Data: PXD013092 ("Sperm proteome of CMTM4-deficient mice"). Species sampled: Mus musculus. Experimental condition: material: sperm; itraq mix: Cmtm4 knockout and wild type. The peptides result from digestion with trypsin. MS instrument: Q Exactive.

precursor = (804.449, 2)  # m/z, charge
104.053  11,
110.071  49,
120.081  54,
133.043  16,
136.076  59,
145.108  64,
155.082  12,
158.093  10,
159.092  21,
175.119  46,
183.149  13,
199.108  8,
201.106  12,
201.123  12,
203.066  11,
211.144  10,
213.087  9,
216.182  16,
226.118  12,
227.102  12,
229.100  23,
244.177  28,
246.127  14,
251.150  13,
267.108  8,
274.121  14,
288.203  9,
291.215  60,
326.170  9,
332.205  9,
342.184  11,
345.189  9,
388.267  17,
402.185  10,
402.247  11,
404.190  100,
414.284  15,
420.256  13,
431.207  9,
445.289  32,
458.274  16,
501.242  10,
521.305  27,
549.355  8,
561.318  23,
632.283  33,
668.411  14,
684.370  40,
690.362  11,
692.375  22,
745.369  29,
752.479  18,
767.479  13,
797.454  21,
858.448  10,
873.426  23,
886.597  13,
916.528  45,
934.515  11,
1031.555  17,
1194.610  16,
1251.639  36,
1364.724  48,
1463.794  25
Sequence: [+144.1021]-VLGYDLLELC[+57.0215]LR
Reliability: 99%
PTMs: an iTRAQ 4-plex tag on the N-terminus and carbamidomethylation on C10 | Matched intensity: 35% | Protein's organism: Mus musculus
Assignments:
104.053  11 "n/a",
110.071  49 "n/a",
120.081  54 "n/a",
133.043  16 "imm. C(cam)",
136.076  59 "imm. Y",
145.108  64 "whole tag",
155.082  12 "n/a",
158.093  10 "y1-NH3",
159.092  21 "n/a",
175.119  46 "y1",
183.149  13 "n/a",
199.108  8 "n/a",
201.106  12 "n/a",
201.123  12 "n/a",
203.066  11 "n/a",
211.144  10 "n/a",
213.087  9 "n/a",
216.182  16 "a1",
226.118  12 "n/a",
227.102  12 "n/a",
229.100  23 "n/a",
244.177  28 "b1",
246.127  14 "n/a",
251.150  13 "n/a",
267.108  8 "n/a",
274.121  14 "n/a",
288.203  9 "y2",
291.215  60 "n/a",
326.170  9 "n/a",
332.205  9 "n/a",
342.184  11 "n/a",
345.189  9 "n/a",
388.267  17 "n/a",
402.185  10 "n/a",
402.247  11 "n/a",
404.190  100 "n/a",
414.284  15 "b3",
420.256  13 "n/a",
431.207  9 "y3-NH3",
445.289  32 "n/a",
458.274  16 "n/a",
501.242  10 "n/a",
521.305  27 "n/a",
549.355  8 "n/a",
561.318  23 "y4",
632.283  33 "n/a",
668.411  14 "n/a",
684.370  40 "n/a",
690.362  11 "y5",
692.375  22 "b5",
745.369  29 "n/a",
752.479  18 "n/a",
767.479  13 "n/a",
797.454  21 "n/a",
858.448  10 "n/a",
873.426  23 "n/a",
886.597  13 "n/a",
916.528  45 "y7",
934.515  11 "n/a",
1031.555  17 "y8",
1194.610  16 "y9",
1251.639  36 "y10",
1364.724  48 "y11",
1463.794  25 "n/a"